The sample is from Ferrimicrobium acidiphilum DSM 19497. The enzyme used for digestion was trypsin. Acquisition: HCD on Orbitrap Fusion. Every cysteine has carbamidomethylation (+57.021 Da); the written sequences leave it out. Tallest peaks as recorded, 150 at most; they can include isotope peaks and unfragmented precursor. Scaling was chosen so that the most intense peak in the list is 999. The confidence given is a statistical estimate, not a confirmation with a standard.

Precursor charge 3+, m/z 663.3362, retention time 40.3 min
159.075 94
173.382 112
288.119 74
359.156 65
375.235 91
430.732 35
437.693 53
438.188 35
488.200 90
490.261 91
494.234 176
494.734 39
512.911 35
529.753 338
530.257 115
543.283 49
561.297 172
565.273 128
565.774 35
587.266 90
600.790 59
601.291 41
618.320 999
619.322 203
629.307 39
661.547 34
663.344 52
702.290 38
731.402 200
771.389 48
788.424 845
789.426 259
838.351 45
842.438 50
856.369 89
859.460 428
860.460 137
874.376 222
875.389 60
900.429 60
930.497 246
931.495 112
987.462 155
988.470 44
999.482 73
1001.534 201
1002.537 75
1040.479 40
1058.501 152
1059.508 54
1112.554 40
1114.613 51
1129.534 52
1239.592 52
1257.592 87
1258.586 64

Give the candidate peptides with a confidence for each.
1. SAQ[+0.9840]AEVDTALAAAGLGADSIR, probability 99%

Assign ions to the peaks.
mz,ion
159.075,b2
288.119,b3
359.156,b4
375.235,y3
488.200,b5
490.261,y4
543.283,y5-H2O
561.297,y5
587.266,b6
618.320,y6
619.322,y6 isotope
702.290,b7
731.402,y7
771.389,y8-NH3
788.424,y8
789.426,y8 isotope
842.438,y9-NH3
856.369,b9-H2O
859.460,y9
860.460,y9 isotope
874.376,b9
930.497,y10
931.495,y10 isotope
987.462,b10
988.470,b10 isotope
1001.534,y11
1002.537,y11 isotope
1040.479,b11-H2O
1058.501,b11
1059.508,b11 isotope
1114.613,y12
1129.534,b12
1239.592,b14-H2O
1257.592,b14
1258.586,b14 isotope

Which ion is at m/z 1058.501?
The identity of the m/z 1058.501 peak is b11: the first 11 residues (SAQAEVDTALA), charge 1+.

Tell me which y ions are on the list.
y3, y4, y5, y6, y7, y8, y9, y10, y11 and y12.

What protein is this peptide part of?
RNA polymerase sigma factor SigA (sigA, A0A0D8FTL8), residues 19 to 39.